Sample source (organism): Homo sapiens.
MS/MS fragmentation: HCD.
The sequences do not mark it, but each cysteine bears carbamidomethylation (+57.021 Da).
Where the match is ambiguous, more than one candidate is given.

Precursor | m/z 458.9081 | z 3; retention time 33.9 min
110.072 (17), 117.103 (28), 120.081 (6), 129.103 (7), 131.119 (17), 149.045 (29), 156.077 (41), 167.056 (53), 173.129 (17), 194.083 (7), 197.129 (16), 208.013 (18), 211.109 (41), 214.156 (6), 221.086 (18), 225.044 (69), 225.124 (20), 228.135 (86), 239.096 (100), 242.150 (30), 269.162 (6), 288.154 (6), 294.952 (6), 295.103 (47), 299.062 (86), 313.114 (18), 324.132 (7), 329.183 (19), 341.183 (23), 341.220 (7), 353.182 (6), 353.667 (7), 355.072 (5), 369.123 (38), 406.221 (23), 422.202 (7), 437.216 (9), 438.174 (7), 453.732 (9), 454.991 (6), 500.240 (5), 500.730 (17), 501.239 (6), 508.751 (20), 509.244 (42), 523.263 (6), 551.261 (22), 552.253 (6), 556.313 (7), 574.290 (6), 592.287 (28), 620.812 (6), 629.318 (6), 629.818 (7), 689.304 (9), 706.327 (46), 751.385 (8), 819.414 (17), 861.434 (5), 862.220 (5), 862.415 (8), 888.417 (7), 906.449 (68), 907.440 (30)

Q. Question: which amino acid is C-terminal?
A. Residue: histidine (H).

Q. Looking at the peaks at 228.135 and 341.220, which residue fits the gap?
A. The separation is 113.085, consistent with leucine or isoleucine (L/I) at residue mass 113.084.

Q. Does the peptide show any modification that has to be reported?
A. No modification to report.

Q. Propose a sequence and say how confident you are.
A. VQIQSLNGEHLH
Conf.: firm, 99%

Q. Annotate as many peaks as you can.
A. [(110.072, "H immonium"), (156.077, "y1"), (211.109, "b2-NH3"), (228.135, "b2"), (269.162, "y2"), (324.132, "int(GEH)"), (329.183, "int(IQS)"), (341.220, "b3"), (353.667, "y6 2+"), (406.221, "y3"), (437.216, "int(GEHL)"), (438.174, "int(NGEH)"), (453.732, "y8 2+"), (508.751, "y9-H2O 2+"), (509.244, "y9-NH3 2+"), (556.313, "b5"), (592.287, "y5"), (629.318, "y11-H2O 2+"), (629.818, "y11-NH3 2+"), (689.304, "y6-NH3"), (706.327, "y6"), (819.414, "y7"), (906.449, "y8")]

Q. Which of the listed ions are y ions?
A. y1, y2, y3, y5, y6, y7 and y8.